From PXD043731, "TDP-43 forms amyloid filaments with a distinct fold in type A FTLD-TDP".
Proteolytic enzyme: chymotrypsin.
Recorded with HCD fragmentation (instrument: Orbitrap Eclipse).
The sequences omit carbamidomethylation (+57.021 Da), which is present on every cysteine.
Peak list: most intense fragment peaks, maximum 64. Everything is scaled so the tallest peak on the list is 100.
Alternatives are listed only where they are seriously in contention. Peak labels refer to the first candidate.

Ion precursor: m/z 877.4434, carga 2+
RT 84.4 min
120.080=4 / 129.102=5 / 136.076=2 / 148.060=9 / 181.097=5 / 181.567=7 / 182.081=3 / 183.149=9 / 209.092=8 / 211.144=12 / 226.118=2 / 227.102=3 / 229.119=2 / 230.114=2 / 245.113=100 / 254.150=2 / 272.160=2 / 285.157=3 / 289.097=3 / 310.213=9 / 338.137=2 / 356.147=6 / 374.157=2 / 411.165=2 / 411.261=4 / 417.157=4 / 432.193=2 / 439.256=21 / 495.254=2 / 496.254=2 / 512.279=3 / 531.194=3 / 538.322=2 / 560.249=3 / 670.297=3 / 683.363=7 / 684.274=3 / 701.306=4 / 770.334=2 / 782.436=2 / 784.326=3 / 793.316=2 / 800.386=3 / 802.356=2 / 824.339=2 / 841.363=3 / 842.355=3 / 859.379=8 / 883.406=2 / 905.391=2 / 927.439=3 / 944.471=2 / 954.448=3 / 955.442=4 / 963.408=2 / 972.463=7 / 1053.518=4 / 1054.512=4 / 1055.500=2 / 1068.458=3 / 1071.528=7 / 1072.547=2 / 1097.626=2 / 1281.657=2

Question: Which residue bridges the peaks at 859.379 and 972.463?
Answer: Between the peaks lies a gap of 113.084, matching leucine or isoleucine (L/I), for which the residue mass is 113.084.

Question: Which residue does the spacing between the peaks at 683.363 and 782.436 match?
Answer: Observed difference: 99.073. Matching residue: valine (V). Residue mass: 99.068.

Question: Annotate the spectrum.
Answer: 148.060: y1, 183.149: int PI-CO, 211.144: int PI, 227.102: y2-H2O, 229.119: int VE, 245.113: y2, 254.150: b3-H2O, 272.160: b3, 285.157: int NGI, 289.097: int CQ, 310.213: int IVP, 356.147: y3-H2O, 374.157: y3, 417.157: int CQQ, 432.193: b4, 439.256: int PIVE, 560.249: b5, 670.297: b6-H2O, 683.363: y6, 782.436: y7, 802.356: b7, 841.363: b8-H2O, 842.355: b8-NH3, 859.379: b8, 944.471: a9, 954.448: b9-H2O, 955.442: b9-NH3, 972.463: b9, 1053.518: b10-H2O, 1054.512: b10-NH3, 1071.528: b10, 1281.657: b12

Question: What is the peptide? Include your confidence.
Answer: ASICQQNGIVPIVEPE (fairly confident, 95%)

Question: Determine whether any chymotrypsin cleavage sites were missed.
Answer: Missed sites: 0.